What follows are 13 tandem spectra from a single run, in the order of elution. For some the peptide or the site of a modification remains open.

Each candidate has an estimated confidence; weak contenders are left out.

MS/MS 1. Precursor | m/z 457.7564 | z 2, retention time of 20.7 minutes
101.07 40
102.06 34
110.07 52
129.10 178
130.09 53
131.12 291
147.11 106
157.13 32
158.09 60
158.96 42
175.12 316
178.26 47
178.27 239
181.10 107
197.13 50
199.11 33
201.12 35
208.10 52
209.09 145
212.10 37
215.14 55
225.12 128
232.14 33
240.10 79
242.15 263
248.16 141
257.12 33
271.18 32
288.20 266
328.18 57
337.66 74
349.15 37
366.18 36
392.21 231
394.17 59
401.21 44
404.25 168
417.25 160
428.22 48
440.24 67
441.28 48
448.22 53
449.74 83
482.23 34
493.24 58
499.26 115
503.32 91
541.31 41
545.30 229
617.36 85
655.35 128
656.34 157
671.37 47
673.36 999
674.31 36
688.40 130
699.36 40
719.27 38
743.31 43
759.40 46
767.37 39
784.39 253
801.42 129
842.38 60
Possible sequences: {"LQQQELR": "good, 95%"}
Bonds covered: 6 of 6 | Source protein: Kinesin-like protein (KIF2A, A0A8I5NA89) | Measured neutral mass: 913.498 Da
Peak labels: 175.12 = y1; 288.20 = y2; 417.25 = y3; 545.30 = y4; 673.36 = y5; 801.42 = y6; 401.21 = y6++; 242.15 = b2; 158.09 = y1-NH3; 271.18 = y2-NH3; 655.35 = y5-H2O; 656.34 = y5-NH3; 328.18 = y5-H2O++; 784.39 = y6-NH3; 392.21 = y6-H2O++; 225.12 = b2-NH3; 257.12 = int QQ; 101.07 = imm(Q); 102.06 = imm(E)

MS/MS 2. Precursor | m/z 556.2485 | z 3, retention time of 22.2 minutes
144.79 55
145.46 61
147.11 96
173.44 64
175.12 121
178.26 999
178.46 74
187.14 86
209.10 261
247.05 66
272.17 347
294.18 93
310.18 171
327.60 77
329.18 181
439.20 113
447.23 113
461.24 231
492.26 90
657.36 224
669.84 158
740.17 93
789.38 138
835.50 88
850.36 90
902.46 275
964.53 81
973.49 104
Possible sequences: not identified
Measured neutral mass: 1665.724 Da

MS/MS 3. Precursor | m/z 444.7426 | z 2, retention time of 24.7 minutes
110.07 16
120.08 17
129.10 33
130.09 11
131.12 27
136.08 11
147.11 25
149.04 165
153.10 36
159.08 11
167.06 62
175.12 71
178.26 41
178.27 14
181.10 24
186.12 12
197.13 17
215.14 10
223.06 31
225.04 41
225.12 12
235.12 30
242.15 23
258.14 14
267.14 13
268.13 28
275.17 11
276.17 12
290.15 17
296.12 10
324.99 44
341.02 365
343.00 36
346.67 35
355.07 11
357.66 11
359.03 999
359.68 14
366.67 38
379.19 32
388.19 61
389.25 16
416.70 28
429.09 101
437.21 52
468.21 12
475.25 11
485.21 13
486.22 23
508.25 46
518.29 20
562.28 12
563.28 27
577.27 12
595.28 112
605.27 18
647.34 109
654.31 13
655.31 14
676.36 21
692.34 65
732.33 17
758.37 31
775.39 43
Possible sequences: {"IQEELTR": "tentative, 60%", "LQEELTR": "speculative, 25%"}
I/L variants: identical fragment masses.
Measured neutral mass: 887.471 Da
Peak labels under the best match: 175.12 = y1; 276.17 = y2; 389.25 = y3; 518.29 = y4; 647.34 = y5; 775.39 = y6; 242.15 = b2; 758.37 = y6-NH3; 379.19 = y6-H2O++; 225.12 = b2-NH3

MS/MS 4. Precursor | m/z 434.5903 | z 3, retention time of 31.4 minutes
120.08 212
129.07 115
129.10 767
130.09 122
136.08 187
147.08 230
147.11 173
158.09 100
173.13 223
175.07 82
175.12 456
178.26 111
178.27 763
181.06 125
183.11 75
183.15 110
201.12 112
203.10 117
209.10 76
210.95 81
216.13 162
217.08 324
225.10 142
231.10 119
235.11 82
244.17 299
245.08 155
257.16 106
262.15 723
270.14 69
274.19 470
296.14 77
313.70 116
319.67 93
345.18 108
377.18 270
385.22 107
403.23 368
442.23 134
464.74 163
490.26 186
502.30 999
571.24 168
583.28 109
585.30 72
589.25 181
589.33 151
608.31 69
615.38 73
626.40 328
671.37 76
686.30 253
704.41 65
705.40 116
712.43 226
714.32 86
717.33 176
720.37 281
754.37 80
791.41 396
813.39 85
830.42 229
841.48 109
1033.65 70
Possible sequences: {"KLNPSFLDLVR": "fair, 75%"}
Measured neutral mass: 1300.749 Da
Peak labels: 175.12 = y1; 274.19 = y2; 502.30 = y4; 615.38 = y5; 158.09 = y1-NH3; 257.16 = y2-NH3; 262.15 = b5-NH3++; 120.08 = imm(F)
Further peaks fit a co-eluting peptide: SSLSHAMVIDSR/3 at m/z 434.89, with 175.07 = b2; 377.18 = y3; 490.26 = y4; 583.28 = b6; 589.33 = y5; 714.32 = b7; 720.37 = y6; 791.41 = y7; 813.39 = b8

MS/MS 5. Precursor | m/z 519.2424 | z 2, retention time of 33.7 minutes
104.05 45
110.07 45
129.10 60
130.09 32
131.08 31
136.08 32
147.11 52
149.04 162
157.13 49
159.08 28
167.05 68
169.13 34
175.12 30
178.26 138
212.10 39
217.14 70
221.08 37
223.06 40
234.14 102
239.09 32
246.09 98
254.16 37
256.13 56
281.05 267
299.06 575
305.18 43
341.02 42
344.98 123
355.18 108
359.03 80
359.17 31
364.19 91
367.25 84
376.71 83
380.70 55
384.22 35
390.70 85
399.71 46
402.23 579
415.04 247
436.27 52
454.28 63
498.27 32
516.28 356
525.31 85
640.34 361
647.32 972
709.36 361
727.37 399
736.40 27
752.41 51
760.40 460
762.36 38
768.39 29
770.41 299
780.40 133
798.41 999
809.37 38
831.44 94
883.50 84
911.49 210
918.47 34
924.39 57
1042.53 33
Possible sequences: unidentified
Measured neutral mass: 1036.470 Da
Some peaks fit a peptide that may have been co-isolated: RPISADSAIMNPASK/3 at m/z 519.94, with 147.11 = y1; 234.14 = y2; 254.16 = b2; 305.18 = y3; 367.25 = b3; 402.23 = y4; 454.28 = b4; 516.28 = y5; 525.31 = b5; 640.34 = b6; 647.32 = y6; 727.37 = b7; 760.40 = y7; 798.41 = b8; 831.44 = y8; 911.49 = b9; 918.47 = y9; 1042.53 = b10

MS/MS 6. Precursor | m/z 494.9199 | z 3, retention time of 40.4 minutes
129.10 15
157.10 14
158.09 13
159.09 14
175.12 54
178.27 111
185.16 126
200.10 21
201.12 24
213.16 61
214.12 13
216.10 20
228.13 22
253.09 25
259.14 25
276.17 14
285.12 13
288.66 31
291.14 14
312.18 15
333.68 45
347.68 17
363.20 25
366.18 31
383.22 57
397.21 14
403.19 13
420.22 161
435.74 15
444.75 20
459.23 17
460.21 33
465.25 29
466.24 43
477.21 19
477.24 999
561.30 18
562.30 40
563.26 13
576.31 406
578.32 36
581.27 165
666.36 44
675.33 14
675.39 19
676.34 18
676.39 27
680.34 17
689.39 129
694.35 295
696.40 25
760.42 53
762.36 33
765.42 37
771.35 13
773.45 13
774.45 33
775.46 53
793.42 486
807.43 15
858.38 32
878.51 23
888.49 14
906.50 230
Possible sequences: {"AQIVNVSWSADHR": "good, 85%"}
Bonds covered: 5 of 12 | Source protein: Dihydrolipoamide acetyltransferase component of pyruvate dehydrogenase complex (DBT, A0A096N5K3) | Measured neutral mass: 1481.738 Da
Peak labels: 175.12 = y1; 312.18 = y2; 771.35 = y6; 858.38 = y7; 200.10 = b2; 158.09 = y1-NH3; 159.09 = imm(W)

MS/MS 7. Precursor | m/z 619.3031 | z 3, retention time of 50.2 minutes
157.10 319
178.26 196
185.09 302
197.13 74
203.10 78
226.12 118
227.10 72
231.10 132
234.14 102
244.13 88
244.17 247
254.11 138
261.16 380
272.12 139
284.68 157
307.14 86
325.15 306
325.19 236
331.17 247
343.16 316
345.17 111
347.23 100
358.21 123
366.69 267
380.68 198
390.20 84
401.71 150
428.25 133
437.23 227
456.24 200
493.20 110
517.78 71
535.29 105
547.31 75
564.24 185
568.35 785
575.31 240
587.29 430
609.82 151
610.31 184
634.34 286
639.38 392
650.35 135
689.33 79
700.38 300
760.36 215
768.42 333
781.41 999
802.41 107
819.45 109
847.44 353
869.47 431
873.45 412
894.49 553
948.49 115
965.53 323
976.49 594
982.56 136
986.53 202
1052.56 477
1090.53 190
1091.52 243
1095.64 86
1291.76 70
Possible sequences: unknown
Measured neutral mass: 1854.887 Da

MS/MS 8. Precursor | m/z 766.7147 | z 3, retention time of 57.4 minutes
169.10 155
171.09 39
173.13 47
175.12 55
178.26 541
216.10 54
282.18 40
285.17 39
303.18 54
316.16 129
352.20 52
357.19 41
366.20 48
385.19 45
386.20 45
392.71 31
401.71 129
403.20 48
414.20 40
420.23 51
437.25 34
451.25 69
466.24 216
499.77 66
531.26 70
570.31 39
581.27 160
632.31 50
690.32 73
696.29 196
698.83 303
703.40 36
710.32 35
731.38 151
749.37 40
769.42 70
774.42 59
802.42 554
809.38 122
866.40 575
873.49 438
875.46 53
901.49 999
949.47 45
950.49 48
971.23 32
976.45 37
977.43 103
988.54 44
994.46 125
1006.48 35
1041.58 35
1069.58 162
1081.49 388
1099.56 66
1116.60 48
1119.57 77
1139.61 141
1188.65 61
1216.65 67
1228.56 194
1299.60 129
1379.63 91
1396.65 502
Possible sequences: none found
Measured neutral mass: 2297.122 Da
Some peaks fit a peptide that may have been co-isolated: QRPYSVAVPAFSQGLDDYGAR/3 at m/z 766.38, with 175.12 = y1; 285.17 = b2; 303.18 = y3; 466.24 = y4; 581.27 = y5; 632.31 = b5; 696.29 = y6; 731.38 = b6; 802.42 = b7; 809.38 = y7; 866.40 = y8; 901.49 = b8; 994.46 = y9; 1069.58 = b10; 1081.49 = y10; 1216.65 = b11; 1228.56 = y11; 1299.60 = y12; 1396.65 = y13

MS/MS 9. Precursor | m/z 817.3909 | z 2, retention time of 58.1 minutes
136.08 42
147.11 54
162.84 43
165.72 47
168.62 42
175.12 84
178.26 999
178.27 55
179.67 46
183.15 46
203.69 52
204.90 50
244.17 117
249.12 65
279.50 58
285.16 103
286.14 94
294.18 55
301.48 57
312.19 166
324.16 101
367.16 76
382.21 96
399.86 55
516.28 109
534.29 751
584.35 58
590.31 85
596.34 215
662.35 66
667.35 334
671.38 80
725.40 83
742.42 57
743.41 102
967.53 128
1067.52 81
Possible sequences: none found
Measured neutral mass: 1632.767 Da

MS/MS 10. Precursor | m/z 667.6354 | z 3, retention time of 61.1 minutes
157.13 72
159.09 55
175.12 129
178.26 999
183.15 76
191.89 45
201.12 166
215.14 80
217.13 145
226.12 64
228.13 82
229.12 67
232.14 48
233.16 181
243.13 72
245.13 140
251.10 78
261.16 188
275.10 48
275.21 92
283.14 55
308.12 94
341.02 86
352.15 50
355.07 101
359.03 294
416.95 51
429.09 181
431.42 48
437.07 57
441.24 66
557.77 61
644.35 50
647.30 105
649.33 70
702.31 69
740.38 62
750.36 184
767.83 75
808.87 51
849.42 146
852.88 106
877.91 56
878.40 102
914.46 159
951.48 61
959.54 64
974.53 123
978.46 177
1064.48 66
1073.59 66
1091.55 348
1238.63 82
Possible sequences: unassigned
Measured neutral mass: 1999.884 Da

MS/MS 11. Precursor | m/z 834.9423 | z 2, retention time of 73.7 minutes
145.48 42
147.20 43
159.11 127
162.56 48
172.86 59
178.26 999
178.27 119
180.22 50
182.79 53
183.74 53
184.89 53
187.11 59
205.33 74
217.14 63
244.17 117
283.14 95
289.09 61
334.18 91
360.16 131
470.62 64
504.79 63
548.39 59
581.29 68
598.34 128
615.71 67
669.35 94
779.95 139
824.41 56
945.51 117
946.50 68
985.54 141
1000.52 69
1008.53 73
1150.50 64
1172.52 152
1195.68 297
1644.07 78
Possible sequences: none found
Measured neutral mass: 1667.870 Da

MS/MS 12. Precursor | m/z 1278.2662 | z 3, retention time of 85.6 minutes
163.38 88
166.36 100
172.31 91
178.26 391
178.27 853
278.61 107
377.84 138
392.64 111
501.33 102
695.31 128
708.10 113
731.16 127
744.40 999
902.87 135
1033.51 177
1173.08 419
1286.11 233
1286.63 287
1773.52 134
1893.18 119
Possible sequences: {"EIEDAAQFATADPEPPLEELGYHIYSSDPPFEVR": "tentative, 60%"}
Measured neutral mass: 3831.777 Da
Peak labels: 744.40 = y6; 1033.51 = y9; 1173.08 = y20++; 1286.11 = y22++

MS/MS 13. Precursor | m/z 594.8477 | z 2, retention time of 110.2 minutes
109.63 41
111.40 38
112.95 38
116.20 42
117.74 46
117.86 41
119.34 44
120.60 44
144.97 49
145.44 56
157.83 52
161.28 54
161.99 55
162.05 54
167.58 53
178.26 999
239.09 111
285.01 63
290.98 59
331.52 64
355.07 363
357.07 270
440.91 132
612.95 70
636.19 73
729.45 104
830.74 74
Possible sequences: {"RKMVTLGANAK": "tentative, 60%"}
Measured neutral mass: 1187.681 Da
Peak labels: 729.45 = b6

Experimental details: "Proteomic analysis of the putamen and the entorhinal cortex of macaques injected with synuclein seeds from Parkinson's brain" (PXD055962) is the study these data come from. Sample details: organism: Papio (baboon). enzyme=trypsin. The mass spectrometer used was Orbitrap Fusion Lumos, with HCD as the fragmentation method.